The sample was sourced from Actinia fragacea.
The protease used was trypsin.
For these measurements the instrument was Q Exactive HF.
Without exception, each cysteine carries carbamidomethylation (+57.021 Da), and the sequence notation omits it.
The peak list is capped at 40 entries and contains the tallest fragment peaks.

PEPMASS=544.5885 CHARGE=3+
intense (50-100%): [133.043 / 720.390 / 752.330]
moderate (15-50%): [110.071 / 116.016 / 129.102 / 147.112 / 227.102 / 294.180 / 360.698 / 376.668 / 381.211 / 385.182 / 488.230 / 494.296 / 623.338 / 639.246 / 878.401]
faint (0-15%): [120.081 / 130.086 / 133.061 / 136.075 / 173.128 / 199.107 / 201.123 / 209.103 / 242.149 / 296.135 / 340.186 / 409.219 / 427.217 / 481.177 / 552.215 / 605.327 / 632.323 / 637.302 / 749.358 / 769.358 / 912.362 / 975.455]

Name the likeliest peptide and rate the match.
LSAHGGNDCPELSFK 99%

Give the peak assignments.
720.390 → y(6)+
133.043 → imm. C(cam)
752.330 → b(8)+
360.698 → y(6)++
376.668 → b(8)++
494.296 → y(4)+
227.102 → int PE
381.211 → y(3)+
623.338 → y(5)+
147.112 → y(1)+
129.102 → y(1)-H2O+
110.071 → imm. H
294.180 → y(2)+
199.107 → int PE-CO
201.123 → b(2)+
637.302 → b(7)+
340.186 → int PEL
409.219 → b(4)+
912.362 → b(9)+
427.217 → int PELS
130.086 → y(1)-NH3+
120.081 → imm. F
605.327 → y(5)-H2O+
173.128 → a(2)+
296.135 → int SAH
209.103 → int AH

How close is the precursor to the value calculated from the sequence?
Expected m/z 544.5876; deviation +1.7 ppm.

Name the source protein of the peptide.
Hemicentin-1-like (LOC116297261, A0A6P8I0R0, Actinia tenebrosa), residues 637 to 651.

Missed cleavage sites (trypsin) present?
It has none.

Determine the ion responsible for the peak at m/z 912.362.
m/z 912.362 is labelled b(9)+, which refers to the first 9 residues (LSAHGGNDC), charge 1+.